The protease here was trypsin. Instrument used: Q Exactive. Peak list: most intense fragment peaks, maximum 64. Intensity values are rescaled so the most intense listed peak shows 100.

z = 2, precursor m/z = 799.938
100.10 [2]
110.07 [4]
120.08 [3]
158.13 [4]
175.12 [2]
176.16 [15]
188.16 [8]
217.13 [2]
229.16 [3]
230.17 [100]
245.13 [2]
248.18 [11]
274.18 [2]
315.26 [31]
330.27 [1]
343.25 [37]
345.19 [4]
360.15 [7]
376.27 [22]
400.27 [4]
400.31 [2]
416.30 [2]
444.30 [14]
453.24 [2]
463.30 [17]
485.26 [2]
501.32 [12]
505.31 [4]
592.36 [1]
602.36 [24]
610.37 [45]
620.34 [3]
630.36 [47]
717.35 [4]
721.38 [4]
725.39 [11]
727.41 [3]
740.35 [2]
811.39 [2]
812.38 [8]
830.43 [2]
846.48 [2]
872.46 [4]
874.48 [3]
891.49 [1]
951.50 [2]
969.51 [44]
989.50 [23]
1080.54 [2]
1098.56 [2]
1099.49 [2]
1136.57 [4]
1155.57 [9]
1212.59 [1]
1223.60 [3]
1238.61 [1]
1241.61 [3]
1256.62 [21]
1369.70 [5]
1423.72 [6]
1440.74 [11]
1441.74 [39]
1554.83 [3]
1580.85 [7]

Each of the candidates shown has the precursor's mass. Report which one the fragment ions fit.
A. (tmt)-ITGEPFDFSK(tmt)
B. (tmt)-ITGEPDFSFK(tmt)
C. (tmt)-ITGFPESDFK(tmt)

Final answer: A, (tmt)-ITGEPFDFSK(tmt). b and y ion matches: 19 for A, 15 for B and 11 for C.

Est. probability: 0.99
Labelled peaks:
mz,ion
376.27,y1
463.30,y2
610.37,y3
725.39,y4
872.46,y5
969.51,y6
485.26,y6^2+
1098.56,y7
1155.57,y8
1256.62,y9
343.25,b1
444.30,b2
501.32,b3
630.36,b4
727.41,b5
874.48,b6
989.50,b7
1136.57,b8
1223.60,b9
592.36,y3-H2O
951.50,y6-H2O
1080.54,y7-H2O
1238.61,y9-H2O
315.26,a1
416.30,a2
602.36,a4
846.48,a6
217.13,internal PF-CO
245.13,internal PF
360.15,internal PFD
120.08,imm(F)
230.17,tag ion